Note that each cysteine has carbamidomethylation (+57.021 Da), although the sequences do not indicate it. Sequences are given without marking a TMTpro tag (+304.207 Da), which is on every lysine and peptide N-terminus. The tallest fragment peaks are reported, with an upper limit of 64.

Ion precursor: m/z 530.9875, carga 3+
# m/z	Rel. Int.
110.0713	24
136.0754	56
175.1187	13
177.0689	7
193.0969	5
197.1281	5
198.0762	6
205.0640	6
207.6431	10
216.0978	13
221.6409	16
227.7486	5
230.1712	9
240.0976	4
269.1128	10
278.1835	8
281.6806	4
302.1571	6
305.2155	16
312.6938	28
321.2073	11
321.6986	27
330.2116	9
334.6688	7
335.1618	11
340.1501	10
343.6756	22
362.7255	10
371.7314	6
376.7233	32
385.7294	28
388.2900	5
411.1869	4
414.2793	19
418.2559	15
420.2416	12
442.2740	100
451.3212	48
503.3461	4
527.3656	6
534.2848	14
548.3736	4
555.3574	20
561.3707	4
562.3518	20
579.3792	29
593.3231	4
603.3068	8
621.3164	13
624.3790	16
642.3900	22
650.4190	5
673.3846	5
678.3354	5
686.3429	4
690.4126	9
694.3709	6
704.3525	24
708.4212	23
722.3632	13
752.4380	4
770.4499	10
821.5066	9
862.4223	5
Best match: HISQLEQK
Certainty: 99%
Close rivals: n/a
Mods: only the fixed ones
Mass error: +1.3 ppm
Share of listed intensity explained: 58%
Protein match: Centrosomal protein of 85 kDa (CEP85, Q6P2H3)
Residues: 350-357
Species: Homo sapiens
Order not shown by the fragments: none
Peak labels: y1+ = 451.3212; y2+ = 579.3792; y3+ = 708.4212; y4+ = 821.5066; b1+ = 442.2740; b1++ = 221.6409; b2+ = 555.3574; b2++ = 278.1835; b3+ = 642.3900; b3++ = 321.6986; b4+ = 770.4499; b4++ = 385.7294; y2-H2O+ = 561.3707; y2-NH3+ = 562.3518; y2-NH3++ = 281.6806; y3-H2O+ = 690.4126; b3-H2O+ = 624.3790; b3-H2O++ = 312.6938; b4-H2O+ = 752.4380; b4-H2O++ = 376.7233; a1+ = 414.2793; a2+ = 527.3656; int. SQ = 216.0978; immonium H = 110.0713; cleaved tag = 305.2155

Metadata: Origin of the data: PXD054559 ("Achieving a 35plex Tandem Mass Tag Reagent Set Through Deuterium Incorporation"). The material is from Homo sapiens. Proteins were proteolysed with trypsin. For these spectra the fragmentation method was HCD.